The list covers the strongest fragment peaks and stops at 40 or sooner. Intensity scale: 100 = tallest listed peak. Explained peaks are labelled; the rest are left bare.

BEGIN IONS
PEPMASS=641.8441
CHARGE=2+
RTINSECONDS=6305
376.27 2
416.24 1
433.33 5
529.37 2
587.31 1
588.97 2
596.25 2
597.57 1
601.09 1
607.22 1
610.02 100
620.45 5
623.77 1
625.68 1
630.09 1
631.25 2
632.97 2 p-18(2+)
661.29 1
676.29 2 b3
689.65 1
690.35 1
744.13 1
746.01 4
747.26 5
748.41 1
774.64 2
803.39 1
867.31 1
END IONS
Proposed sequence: [+229.1629]-WLFPTSM[+15.9949]R [good]
PTMs: a TMT 6/10/11-plex tag on the N-terminus and oxidation on M7
Theoretical neutral mass: 1281.6743 Da
Precursor error: -0.5 ppm
Explained intensity: 3%
Bonds covered: 1 of 7
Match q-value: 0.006
From protein: Lysosomal thioesterase PPT2 (PPT2, Q9UMR5)
Neutral mass: 1281.674 Da

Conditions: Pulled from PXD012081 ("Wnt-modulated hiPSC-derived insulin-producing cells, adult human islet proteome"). The specimen is from Homo sapiens. The study tests whether modulating Wnt signalling (WNT3A, WNT4, WNT5A, WNT5B, WNT5A plus WNT5B, or the tankyrase inhibitor G007-LK) helps hiPSC-derived stage 7 insulin-producing cells mature toward adult human islets. Cells from three hiPSC lines at stages S6, S7 day 7, S7 day 14 and Wnt-modulated S7 cells, together with pooled adult human islets, were compared by TMT 11-plex global proteomics. Each LC-MS run is one basic-pH fraction of a multiplexed pool, so each run holds all conditions. Experimental condition: run type: fraction series; material: hiPSC-derived pancreatic endocrine cells and adult pancreatic islets (mixed in TMT pool); extract: basic pH reversed-phase peptide fraction. Proteolysis: trypsin. Measured on Orbitrap Fusion (CID). MS2 resolution: low (0.5 m/z tolerance).